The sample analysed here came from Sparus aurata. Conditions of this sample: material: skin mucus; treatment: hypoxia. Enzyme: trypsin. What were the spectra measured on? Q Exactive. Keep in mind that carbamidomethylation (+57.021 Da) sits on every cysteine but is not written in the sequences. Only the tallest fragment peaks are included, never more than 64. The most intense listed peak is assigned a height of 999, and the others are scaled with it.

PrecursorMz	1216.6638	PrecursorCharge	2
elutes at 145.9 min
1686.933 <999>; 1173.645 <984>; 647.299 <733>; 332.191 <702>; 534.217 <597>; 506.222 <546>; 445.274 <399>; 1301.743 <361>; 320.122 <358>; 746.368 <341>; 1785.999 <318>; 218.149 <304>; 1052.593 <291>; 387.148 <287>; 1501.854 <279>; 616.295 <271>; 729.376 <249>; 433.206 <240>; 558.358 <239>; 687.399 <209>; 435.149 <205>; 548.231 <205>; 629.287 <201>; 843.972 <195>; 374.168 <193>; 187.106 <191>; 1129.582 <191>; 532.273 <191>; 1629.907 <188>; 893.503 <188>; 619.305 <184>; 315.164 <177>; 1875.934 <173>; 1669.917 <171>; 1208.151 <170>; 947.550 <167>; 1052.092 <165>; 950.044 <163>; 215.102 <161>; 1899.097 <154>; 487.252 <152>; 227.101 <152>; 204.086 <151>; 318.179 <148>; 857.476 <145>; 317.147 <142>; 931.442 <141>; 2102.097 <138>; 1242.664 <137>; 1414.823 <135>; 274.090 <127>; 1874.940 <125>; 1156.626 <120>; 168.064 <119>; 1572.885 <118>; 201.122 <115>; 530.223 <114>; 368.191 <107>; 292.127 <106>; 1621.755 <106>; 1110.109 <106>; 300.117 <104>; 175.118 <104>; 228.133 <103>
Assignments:
218.149: y2
332.191: y3
445.274: y4
558.358: y5
687.399: y6
947.550: y8
1173.645: y10
1301.743: y11
1414.823: y12
1501.854: y13
1572.885: y14
1629.907: y15
1686.933: y16
843.972: y16(2+)
1785.999: y17
893.503: y17(2+)
1899.097: y18
950.044: y18(2+)
1052.092: y20(2+)
215.102: b2
387.148: b4
534.217: b5
647.299: b6
746.368: b7
931.442: b10
1874.940: b18
201.122: y2-NH3
315.164: y3-NH3
1156.626: y10-NH3
1669.917: y16-NH3
629.287: b6-H2O
187.106: a2
506.222: a5
619.305: a6
227.101: internal PE
228.133: internal IN
318.179: internal GFL
320.122: internal DGF
374.168: internal PEF
433.206: internal DGFL
487.252: internal PEFI
616.295: internal PEFIE
729.376: internal PEFIEI
1052.593: y20(2+) iso1
1875.934: b18 iso1
Peptide call: DVDGFLVGGASLKPEFIEIINAK, very likely, 90%
Modified residues: none
Elemental formula: C112H178N26O34
Theoretical neutral mass: 2431.2999 Da
Precursor mass error: +5.4 ppm
Matched intensity: 83%
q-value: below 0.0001
Protein match: Triosephosphate isomerase (TPI1, A0A671Y7U2)
Residues: 215-237
Protein's organism: Sparus aurata
Order taken from the database: D1-V2, P14-E15, F16-I17, A22-K23